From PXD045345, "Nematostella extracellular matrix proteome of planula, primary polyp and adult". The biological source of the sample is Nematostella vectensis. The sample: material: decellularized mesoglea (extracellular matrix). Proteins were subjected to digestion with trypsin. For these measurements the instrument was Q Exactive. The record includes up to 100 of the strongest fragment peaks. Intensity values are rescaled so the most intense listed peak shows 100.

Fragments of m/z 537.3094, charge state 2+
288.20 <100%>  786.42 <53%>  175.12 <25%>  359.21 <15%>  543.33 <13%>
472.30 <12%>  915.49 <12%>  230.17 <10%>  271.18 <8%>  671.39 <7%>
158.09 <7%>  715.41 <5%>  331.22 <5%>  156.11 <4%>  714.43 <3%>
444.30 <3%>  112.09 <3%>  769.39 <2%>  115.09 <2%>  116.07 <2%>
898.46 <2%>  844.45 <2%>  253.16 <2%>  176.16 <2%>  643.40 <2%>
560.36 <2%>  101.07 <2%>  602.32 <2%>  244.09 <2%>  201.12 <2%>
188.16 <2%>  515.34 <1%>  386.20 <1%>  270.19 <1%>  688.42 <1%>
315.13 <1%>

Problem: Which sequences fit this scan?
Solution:
1. [TMT6plex]-ELAQDLR - 0.99

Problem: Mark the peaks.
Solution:
- y2, 288.20
- b5, 786.42
- y1, 175.12
- b1, 359.21
- b3, 543.33
- b2, 472.30
- cleaved tag, 230.17
- y2-NH3, 271.18
- b4, 671.39
- y1-NH3, 158.09
- y6, 715.41
- a1, 331.22
- a2, 444.30
- immonium R-NH3, 112.09
- b5-NH3, 769.39
- a4, 643.40
- immonium Q, 101.07
- y5, 602.32
- QD internal, 244.09
- a3, 515.34
- y3-NH3, 386.20
- y2-H2O, 270.19
- AQD internal, 315.13